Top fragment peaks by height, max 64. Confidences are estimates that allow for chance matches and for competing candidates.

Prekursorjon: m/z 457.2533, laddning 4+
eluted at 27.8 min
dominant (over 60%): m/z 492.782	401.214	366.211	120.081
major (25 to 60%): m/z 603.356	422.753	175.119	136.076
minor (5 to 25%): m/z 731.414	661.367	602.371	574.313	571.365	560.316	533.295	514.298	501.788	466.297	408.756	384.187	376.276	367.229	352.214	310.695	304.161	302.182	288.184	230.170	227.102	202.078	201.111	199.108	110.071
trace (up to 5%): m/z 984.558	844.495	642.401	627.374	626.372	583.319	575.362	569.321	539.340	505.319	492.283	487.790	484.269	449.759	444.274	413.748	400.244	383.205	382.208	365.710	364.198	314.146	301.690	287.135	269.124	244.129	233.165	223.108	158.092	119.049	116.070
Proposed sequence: [TMT6plex]-HVHQLASYFLPER
ID confidence: 99%
Lower-ranked matches: none found
Modifications: a TMT 6/10/11-plex tag on the N-terminus | Chemical formula: C82[13C]4H129N22[15N]O21 | Error: +0.2 ppm | Intensity explained: 81% | Cleavages seen: 11 of 12 | From protein: Taurine catabolism dioxygenase TauD (EU348_10555, A0A411DMK7) | Observed mass: 1824.984 Da
Marked peaks:
mz,ion
110.071,H immonium
120.081,F immonium
136.076,Y immonium
158.092,y1-NH3
175.119,y1
199.108,internal-PE-CO
201.111,y3 2+
227.102,internal-PE
230.170,tag ion
287.135,y2-NH3
302.182,b3 2+
304.161,y2
366.211,b4 2+
367.229,b1
383.205,y3-H2O
384.187,y3-NH3
401.214,y3
413.748,b5-H2O 2+
422.753,b5 2+
449.759,b6-NH3 2+
466.297,b2
492.782,b7-H2O 2+
501.788,b7 2+
514.298,y4
574.313,b8-H2O 2+
575.362,a3
583.319,b8 2+
603.356,b3
661.367,y5
731.414,b4
844.495,b5
984.558,b7-H2O

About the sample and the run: Sample: Chryseobacterium sp. P567. The digest was prepared with trypsin. The spectra come from Orbitrap Exploris 480, and fragmentation was by HCD.